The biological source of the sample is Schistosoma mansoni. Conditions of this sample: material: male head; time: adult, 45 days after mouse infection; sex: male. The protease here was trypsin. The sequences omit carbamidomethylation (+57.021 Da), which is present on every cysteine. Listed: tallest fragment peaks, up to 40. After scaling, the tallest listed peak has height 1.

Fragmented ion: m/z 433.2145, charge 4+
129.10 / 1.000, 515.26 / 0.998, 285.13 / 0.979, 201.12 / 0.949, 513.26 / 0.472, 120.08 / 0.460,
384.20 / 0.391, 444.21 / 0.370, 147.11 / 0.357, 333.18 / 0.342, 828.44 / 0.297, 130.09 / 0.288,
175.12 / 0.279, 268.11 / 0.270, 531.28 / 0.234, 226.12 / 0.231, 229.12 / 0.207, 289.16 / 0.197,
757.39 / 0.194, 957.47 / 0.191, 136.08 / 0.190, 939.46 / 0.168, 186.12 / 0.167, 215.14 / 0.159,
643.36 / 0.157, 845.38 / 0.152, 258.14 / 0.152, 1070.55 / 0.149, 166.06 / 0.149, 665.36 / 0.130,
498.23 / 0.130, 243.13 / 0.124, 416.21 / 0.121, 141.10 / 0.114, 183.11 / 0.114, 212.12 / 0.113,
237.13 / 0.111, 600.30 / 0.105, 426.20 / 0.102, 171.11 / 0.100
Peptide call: FHVEEEGKGVSPTGEK
Probability: 90%
Modifications: none; Mass error: -1.7 ppm; Bond coverage: 5 of 15; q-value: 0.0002; Neutral mass: 1728.829 Da
Ions assigned: {"147.11": "y(1)", "333.18": "y(3)", "531.28": "y(5)", "285.13": "b(2)", "384.20": "b(3)", "129.10": "y(1)-18", "130.09": "y(1)-17", "258.14": "y(2)-18", "416.21": "y(4)-18", "1070.55": "y(11)-18", "498.23": "b(9)-18^2+", "444.21": "internal-EEGK", "120.08": "F immonium"}